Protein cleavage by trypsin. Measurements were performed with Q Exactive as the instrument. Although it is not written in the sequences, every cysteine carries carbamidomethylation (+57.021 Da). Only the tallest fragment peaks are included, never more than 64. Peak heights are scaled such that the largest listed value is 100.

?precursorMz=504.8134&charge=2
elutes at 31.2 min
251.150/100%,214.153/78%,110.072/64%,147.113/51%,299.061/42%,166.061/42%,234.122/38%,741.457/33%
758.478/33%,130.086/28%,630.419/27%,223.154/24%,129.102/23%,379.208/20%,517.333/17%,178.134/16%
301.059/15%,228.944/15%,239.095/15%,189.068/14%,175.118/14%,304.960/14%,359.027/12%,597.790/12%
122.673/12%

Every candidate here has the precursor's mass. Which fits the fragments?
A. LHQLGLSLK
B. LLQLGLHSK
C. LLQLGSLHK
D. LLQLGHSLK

The answer is A, LHQLGLSLK. Matches among the b and y ions: 6 for A, 1 for B, 1 for C and 1 for D.

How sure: very strong, 99%
Interpreted peaks: 110.072 imm H; 129.102 y1-18; 130.086 y1-17; 147.113 y1; 223.154 a2; 251.150 b2; 379.208 b3; 517.333 y5; 630.419 y6; 741.457 y7-17; 758.478 y7